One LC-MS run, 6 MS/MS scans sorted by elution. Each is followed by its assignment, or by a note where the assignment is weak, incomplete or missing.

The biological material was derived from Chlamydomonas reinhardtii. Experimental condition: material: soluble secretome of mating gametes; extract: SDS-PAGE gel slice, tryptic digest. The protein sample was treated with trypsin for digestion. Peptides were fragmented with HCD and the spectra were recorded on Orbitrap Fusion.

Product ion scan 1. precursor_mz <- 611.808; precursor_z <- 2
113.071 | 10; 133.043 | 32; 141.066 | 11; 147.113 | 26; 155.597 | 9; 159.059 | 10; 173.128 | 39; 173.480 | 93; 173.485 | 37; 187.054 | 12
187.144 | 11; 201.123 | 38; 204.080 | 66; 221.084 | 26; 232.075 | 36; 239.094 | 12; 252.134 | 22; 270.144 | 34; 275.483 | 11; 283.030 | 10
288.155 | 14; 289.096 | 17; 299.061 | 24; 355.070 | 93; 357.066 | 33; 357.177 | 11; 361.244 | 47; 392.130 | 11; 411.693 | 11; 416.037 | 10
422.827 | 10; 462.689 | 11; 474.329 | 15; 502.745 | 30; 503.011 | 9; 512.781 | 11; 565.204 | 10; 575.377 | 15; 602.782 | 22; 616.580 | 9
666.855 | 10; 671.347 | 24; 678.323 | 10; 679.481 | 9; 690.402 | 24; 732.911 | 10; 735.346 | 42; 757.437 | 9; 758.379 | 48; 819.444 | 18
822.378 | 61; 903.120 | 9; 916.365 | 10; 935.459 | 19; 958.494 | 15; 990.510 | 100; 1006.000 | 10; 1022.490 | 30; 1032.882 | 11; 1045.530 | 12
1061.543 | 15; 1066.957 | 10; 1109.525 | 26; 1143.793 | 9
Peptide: ISSLSGM[+15.9949]ENLR
Est. probability: 0.99
Peak assignments:
113.071 | 10 (none); 133.043 | 32 (none); 141.066 | 11 (none); 147.113 | 26 (none); 155.597 | 9 (none); 159.059 | 10 (none); 173.128 | 39 (a2); 173.480 | 93 (none); 173.485 | 37 (none); 187.054 | 12 (none)
187.144 | 11 (none); 201.123 | 38 (b2); 204.080 | 66 (none); 221.084 | 26 (none); 232.075 | 36 (none); 239.094 | 12 (none); 252.134 | 22 (none); 270.144 | 34 (b3-H2O); 275.483 | 11 (none); 283.030 | 10 (none)
288.155 | 14 (b3); 289.096 | 17 (none); 299.061 | 24 (none); 355.070 | 93 (none); 357.066 | 33 (none); 357.177 | 11 (internal ENL); 361.244 | 47 (none); 392.130 | 11 (none); 411.693 | 11 (y7^2+); 416.037 | 10 (none)
422.827 | 10 (none); 462.689 | 11 (none); 474.329 | 15 (none); 502.745 | 30 (y9-H2O^2+); 503.011 | 9 (none); 512.781 | 11 (none); 565.204 | 10 (none); 575.377 | 15 (none); 602.782 | 22 (none); 616.580 | 9 (none)
666.855 | 10 (none); 671.347 | 24 (y6-CH4SO); 678.323 | 10 (y5); 679.481 | 9 (none); 690.402 | 24 (none); 732.911 | 10 (none); 735.346 | 42 (y6); 757.437 | 9 (none); 758.379 | 48 (y7-CH4SO); 819.444 | 18 (none)
822.378 | 61 (y7); 903.120 | 9 (none); 916.365 | 10 (none); 935.459 | 19 (y8); 958.494 | 15 (y9-CH4SO); 990.510 | 100 (none); 1006.000 | 10 (none); 1022.490 | 30 (y9); 1032.882 | 11 (none); 1045.530 | 12 (y10-CH4SO)
1061.543 | 15 (none); 1066.957 | 10 (none); 1109.525 | 26 (y10); 1143.793 | 9 (none)
Likely interfering peptide: C[+57.0215]AGNEDTITLK, charge 2, m/z 611.29; its peaks: y1 147.113, b2 232.075, b3 289.096, y3 361.244, y4 474.329, y5 575.377, y6 690.402, y7 819.444, y9 990.510, y10 1061.543

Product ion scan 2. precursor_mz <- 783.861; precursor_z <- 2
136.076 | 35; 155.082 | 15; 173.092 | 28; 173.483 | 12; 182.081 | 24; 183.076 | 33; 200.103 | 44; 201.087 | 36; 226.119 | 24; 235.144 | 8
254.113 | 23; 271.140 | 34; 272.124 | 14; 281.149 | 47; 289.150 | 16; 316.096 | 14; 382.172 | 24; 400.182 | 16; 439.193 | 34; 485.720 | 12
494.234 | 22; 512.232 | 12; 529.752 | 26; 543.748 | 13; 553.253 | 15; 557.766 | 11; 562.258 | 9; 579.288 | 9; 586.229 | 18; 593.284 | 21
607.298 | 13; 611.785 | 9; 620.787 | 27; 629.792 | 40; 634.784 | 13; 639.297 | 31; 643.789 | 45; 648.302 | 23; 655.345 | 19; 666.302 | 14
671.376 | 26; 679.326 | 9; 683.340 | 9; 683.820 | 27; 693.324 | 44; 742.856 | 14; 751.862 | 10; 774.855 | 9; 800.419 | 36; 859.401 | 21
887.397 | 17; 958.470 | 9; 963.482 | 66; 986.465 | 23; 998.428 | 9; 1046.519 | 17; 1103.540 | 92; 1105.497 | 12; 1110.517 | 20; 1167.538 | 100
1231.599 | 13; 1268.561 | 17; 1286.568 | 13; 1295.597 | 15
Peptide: EAAERQM[+15.9949]AGM[+15.9949]RER
Est. probability: 0.90
Peak assignments:
136.076 | 35 (none); 155.082 | 15 (none); 173.092 | 28 (a2); 173.483 | 12 (none); 182.081 | 24 (none); 183.076 | 33 (b2-H2O); 200.103 | 44 (none); 201.087 | 36 (b2); 226.119 | 24 (none); 235.144 | 8 (none)
254.113 | 23 (b3-H2O); 271.140 | 34 (none); 272.124 | 14 (b3); 281.149 | 47 (none); 289.150 | 16 (none); 316.096 | 14 (none); 382.172 | 24 (none); 400.182 | 16 (none); 439.193 | 34 (none); 485.720 | 12 (none)
494.234 | 22 (none); 512.232 | 12 (none); 529.752 | 26 (none); 543.748 | 13 (none); 553.253 | 15 (none); 557.766 | 11 (none); 562.258 | 9 (none); 579.288 | 9 (none); 586.229 | 18 (none); 593.284 | 21 (none)
607.298 | 13 (y4); 611.785 | 9 (none); 620.787 | 27 (none); 629.792 | 40 (none); 634.784 | 13 (none); 639.297 | 31 (y10-H2O^2+); 643.789 | 45 (none); 648.302 | 23 (y10^2+); 655.345 | 19 (none); 666.302 | 14 (none)
671.376 | 26 (none); 679.326 | 9 (none); 683.340 | 9 (none); 683.820 | 27 (y11^2+); 693.324 | 44 (none); 742.856 | 14 (none); 751.862 | 10 (p-CH4SO^2+); 774.855 | 9 (p-H2O^2+); 800.419 | 36 (none); 859.401 | 21 (none)
887.397 | 17 (none); 958.470 | 9 (none); 963.482 | 66 (none); 986.465 | 23 (none); 998.428 | 9 (none); 1046.519 | 17 (none); 1103.540 | 92 (none); 1105.497 | 12 (none); 1110.517 | 20 (none); 1167.538 | 100 (none)
1231.599 | 13 (y10-CH4SO); 1268.561 | 17 (none); 1286.568 | 13 (none); 1295.597 | 15 (y10)

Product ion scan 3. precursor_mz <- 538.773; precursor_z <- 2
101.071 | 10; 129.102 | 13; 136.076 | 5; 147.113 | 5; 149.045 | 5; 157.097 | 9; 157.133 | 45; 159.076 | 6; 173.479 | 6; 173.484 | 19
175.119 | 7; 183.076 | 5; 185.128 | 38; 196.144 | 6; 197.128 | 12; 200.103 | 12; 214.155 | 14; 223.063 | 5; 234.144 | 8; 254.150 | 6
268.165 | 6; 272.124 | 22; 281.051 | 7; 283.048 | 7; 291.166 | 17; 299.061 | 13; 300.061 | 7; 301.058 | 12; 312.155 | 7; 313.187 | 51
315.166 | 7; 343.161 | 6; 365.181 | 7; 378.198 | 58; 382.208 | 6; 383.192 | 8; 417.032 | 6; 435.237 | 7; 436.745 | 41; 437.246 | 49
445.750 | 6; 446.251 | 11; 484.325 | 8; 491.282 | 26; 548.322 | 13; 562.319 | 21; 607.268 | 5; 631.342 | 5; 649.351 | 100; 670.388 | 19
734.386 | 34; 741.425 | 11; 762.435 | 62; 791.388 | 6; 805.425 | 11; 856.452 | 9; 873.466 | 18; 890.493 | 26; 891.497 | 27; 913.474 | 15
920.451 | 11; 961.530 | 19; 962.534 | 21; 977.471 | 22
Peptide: VGDAGELLM[+15.9949]R
Est. probability: 0.90
Peak assignments:
101.071 | 10 (none); 129.102 | 13 (a2); 136.076 | 5 (none); 147.113 | 5 (none); 149.045 | 5 (none); 157.097 | 9 (b2); 157.133 | 45 (none); 159.076 | 6 (none); 173.479 | 6 (none); 173.484 | 19 (none)
175.119 | 7 (y1); 183.076 | 5 (none); 185.128 | 38 (none); 196.144 | 6 (none); 197.128 | 12 (none); 200.103 | 12 (none); 214.155 | 14 (none); 223.063 | 5 (none); 234.144 | 8 (none); 254.150 | 6 (none)
268.165 | 6 (none); 272.124 | 22 (b3); 281.051 | 7 (none); 283.048 | 7 (none); 291.166 | 17 (none); 299.061 | 13 (none); 300.061 | 7 (none); 301.058 | 12 (none); 312.155 | 7 (none); 313.187 | 51 (none)
315.166 | 7 (a4); 343.161 | 6 (b4); 365.181 | 7 (none); 378.198 | 58 (none); 382.208 | 6 (none); 383.192 | 8 (none); 417.032 | 6 (none); 435.237 | 7 (y3); 436.745 | 41 (none); 437.246 | 49 (none)
445.750 | 6 (none); 446.251 | 11 (none); 484.325 | 8 (y4-CH4SO); 491.282 | 26 (none); 548.322 | 13 (y4); 562.319 | 21 (none); 607.268 | 5 (none); 631.342 | 5 (none); 649.351 | 100 (none); 670.388 | 19 (y6-CH4SO)
734.386 | 34 (y6); 741.425 | 11 (y7-CH4SO); 762.435 | 62 (none); 791.388 | 6 (none); 805.425 | 11 (y7); 856.452 | 9 (y8-CH4SO); 873.466 | 18 (none); 890.493 | 26 (none); 891.497 | 27 (none); 913.474 | 15 (y9-CH4SO)
920.451 | 11 (y8); 961.530 | 19 (none); 962.534 | 21 (none); 977.471 | 22 (y9)
Likely interfering peptide: LAQLSAISGSK, charge 2, m/z 537.81; its peaks: y1 147.113, b2 185.128, y2 234.144, y3 291.166, b3 313.187, y4 378.198, y5 491.282, y6 562.319, y7 649.351, y8 762.435, y9 890.493, y10 961.530

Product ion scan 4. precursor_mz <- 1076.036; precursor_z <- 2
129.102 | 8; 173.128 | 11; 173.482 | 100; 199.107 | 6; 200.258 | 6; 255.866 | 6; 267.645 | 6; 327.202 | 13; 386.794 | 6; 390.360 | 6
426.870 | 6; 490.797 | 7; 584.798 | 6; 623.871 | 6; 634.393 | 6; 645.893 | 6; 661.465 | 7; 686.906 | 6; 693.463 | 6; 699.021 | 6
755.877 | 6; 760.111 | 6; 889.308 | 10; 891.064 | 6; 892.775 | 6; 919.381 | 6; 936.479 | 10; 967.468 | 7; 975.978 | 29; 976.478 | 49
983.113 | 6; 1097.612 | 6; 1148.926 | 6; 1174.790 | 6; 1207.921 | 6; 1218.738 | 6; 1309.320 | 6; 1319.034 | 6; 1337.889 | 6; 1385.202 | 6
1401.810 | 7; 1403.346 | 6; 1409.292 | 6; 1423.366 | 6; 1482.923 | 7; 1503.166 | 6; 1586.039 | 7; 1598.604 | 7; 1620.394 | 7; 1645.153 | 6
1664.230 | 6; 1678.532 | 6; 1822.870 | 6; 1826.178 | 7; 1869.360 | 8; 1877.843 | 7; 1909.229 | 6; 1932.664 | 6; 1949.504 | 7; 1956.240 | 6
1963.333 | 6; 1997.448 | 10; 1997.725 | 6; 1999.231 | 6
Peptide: TVPTKLEEGEMPLNTYSNK
Est. probability: 0.60
Not ruled out: something else 0.40
Peak assignments:
129.102 | 8 (y1-H2O); 173.128 | 11 (a2); 173.482 | 100 (none); 199.107 | 6 (none); 200.258 | 6 (none); 255.866 | 6 (none); 267.645 | 6 (none); 327.202 | 13 (none); 386.794 | 6 (none); 390.360 | 6 (none)
426.870 | 6 (none); 490.797 | 7 (none); 584.798 | 6 (none); 623.871 | 6 (none); 634.393 | 6 (none); 645.893 | 6 (none); 661.465 | 7 (none); 686.906 | 6 (none); 693.463 | 6 (none); 699.021 | 6 (none)
755.877 | 6 (none); 760.111 | 6 (none); 889.308 | 10 (none); 891.064 | 6 (none); 892.775 | 6 (none); 919.381 | 6 (none); 936.479 | 10 (y8); 967.468 | 7 (y17-NH3^2+); 975.978 | 29 (y17^2+); 976.478 | 49 (y17^2+ isotope)
983.113 | 6 (none); 1097.612 | 6 (none); 1148.926 | 6 (none); 1174.790 | 6 (none); 1207.921 | 6 (none); 1218.738 | 6 (none); 1309.320 | 6 (none); 1319.034 | 6 (none); 1337.889 | 6 (none); 1385.202 | 6 (none)
1401.810 | 7 (none); 1403.346 | 6 (none); 1409.292 | 6 (none); 1423.366 | 6 (none); 1482.923 | 7 (none); 1503.166 | 6 (none); 1586.039 | 7 (none); 1598.604 | 7 (none); 1620.394 | 7 (none); 1645.153 | 6 (none)
1664.230 | 6 (none); 1678.532 | 6 (none); 1822.870 | 6 (none); 1826.178 | 7 (none); 1869.360 | 8 (none); 1877.843 | 7 (none); 1909.229 | 6 (none); 1932.664 | 6 (none); 1949.504 | 7 (none); 1956.240 | 6 (none)
1963.333 | 6 (none); 1997.448 | 10 (none); 1997.725 | 6 (none); 1999.231 | 6 (none)

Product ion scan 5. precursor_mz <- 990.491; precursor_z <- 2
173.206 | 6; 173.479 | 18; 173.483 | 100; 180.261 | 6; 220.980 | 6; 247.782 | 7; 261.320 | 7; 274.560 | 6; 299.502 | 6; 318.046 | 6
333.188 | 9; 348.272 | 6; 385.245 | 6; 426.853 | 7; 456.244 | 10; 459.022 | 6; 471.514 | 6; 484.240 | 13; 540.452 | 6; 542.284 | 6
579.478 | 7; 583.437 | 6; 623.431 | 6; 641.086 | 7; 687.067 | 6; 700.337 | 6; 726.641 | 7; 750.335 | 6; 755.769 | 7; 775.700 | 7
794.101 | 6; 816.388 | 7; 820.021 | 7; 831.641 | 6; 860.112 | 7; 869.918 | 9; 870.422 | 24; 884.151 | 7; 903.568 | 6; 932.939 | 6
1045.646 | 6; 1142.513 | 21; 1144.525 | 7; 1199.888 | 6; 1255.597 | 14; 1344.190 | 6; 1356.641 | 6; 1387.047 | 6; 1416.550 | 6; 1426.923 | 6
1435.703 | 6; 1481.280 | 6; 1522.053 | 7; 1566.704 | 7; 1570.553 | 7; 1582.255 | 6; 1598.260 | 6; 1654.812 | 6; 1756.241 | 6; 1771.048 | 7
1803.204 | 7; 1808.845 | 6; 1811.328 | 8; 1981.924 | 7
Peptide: LGAPDTGLISYAEMLDTGR
Est. probability: 0.60
Not ruled out: something else 0.40
Peak assignments:
173.206 | 6 (none); 173.479 | 18 (none); 173.483 | 100 (none); 180.261 | 6 (none); 220.980 | 6 (none); 247.782 | 7 (none); 261.320 | 7 (none); 274.560 | 6 (none); 299.502 | 6 (none); 318.046 | 6 (none)
333.188 | 9 (y3); 348.272 | 6 (none); 385.245 | 6 (none); 426.853 | 7 (none); 456.244 | 10 (none); 459.022 | 6 (none); 471.514 | 6 (none); 484.240 | 13 (none); 540.452 | 6 (none); 542.284 | 6 (none)
579.478 | 7 (none); 583.437 | 6 (none); 623.431 | 6 (none); 641.086 | 7 (none); 687.067 | 6 (none); 700.337 | 6 (none); 726.641 | 7 (none); 750.335 | 6 (none); 755.769 | 7 (none); 775.700 | 7 (none)
794.101 | 6 (none); 816.388 | 7 (none); 820.021 | 7 (none); 831.641 | 6 (none); 860.112 | 7 (none); 869.918 | 9 (y16^2+); 870.422 | 24 (none); 884.151 | 7 (none); 903.568 | 6 (none); 932.939 | 6 (none)
1045.646 | 6 (none); 1142.513 | 21 (y10); 1144.525 | 7 (none); 1199.888 | 6 (none); 1255.597 | 14 (y11); 1344.190 | 6 (none); 1356.641 | 6 (none); 1387.047 | 6 (none); 1416.550 | 6 (none); 1426.923 | 6 (none)
1435.703 | 6 (none); 1481.280 | 6 (none); 1522.053 | 7 (none); 1566.704 | 7 (none); 1570.553 | 7 (none); 1582.255 | 6 (none); 1598.260 | 6 (none); 1654.812 | 6 (none); 1756.241 | 6 (none); 1771.048 | 7 (none)
1803.204 | 7 (none); 1808.845 | 6 (none); 1811.328 | 8 (none); 1981.924 | 7 (none)

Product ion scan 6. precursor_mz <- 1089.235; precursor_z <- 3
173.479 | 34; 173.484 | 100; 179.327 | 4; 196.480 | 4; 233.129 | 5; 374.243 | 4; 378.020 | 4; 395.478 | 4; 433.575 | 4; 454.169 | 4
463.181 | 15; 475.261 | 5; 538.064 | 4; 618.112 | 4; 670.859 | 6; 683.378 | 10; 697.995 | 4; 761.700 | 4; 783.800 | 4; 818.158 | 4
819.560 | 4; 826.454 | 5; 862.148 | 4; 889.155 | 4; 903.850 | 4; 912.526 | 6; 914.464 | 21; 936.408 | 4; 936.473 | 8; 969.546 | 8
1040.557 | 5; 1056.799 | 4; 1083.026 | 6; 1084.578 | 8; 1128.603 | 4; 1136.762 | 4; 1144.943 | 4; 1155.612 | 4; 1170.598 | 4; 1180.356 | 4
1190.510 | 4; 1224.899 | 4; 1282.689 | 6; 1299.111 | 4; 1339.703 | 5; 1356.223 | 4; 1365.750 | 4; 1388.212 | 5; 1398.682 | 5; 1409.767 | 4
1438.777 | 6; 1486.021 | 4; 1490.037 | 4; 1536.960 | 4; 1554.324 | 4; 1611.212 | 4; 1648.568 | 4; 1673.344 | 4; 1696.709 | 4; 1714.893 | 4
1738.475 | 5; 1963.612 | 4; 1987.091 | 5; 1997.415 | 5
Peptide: KLDEVGADVIELGVPYSDPLADGPVIQGAATR
Est. probability: 0.90
Peak assignments:
173.479 | 34 (none); 173.484 | 100 (none); 179.327 | 4 (none); 196.480 | 4 (none); 233.129 | 5 (none); 374.243 | 4 (none); 378.020 | 4 (none); 395.478 | 4 (none); 433.575 | 4 (none); 454.169 | 4 (none)
463.181 | 15 (none); 475.261 | 5 (y5); 538.064 | 4 (none); 618.112 | 4 (none); 670.859 | 6 (none); 683.378 | 10 (y14^2+); 697.995 | 4 (none); 761.700 | 4 (none); 783.800 | 4 (none); 818.158 | 4 (none)
819.560 | 4 (none); 826.454 | 5 (none); 862.148 | 4 (none); 889.155 | 4 (none); 903.850 | 4 (none); 912.526 | 6 (y9); 914.464 | 21 (y18^2+); 936.408 | 4 (none); 936.473 | 8 (none); 969.546 | 8 (y10)
1040.557 | 5 (b10); 1056.799 | 4 (none); 1083.026 | 6 (none); 1084.578 | 8 (y11); 1128.603 | 4 (none); 1136.762 | 4 (none); 1144.943 | 4 (none); 1155.612 | 4 (y12); 1170.598 | 4 (none); 1180.356 | 4 (none)
1190.510 | 4 (none); 1224.899 | 4 (none); 1282.689 | 6 (b12); 1299.111 | 4 (none); 1339.703 | 5 (b13); 1356.223 | 4 (none); 1365.750 | 4 (y14); 1388.212 | 5 (none); 1398.682 | 5 (none); 1409.767 | 4 (none)
1438.777 | 6 (b14); 1486.021 | 4 (none); 1490.037 | 4 (none); 1536.960 | 4 (none); 1554.324 | 4 (none); 1611.212 | 4 (none); 1648.568 | 4 (none); 1673.344 | 4 (none); 1696.709 | 4 (none); 1714.893 | 4 (none)
1738.475 | 5 (none); 1963.612 | 4 (none); 1987.091 | 5 (none); 1997.415 | 5 (none)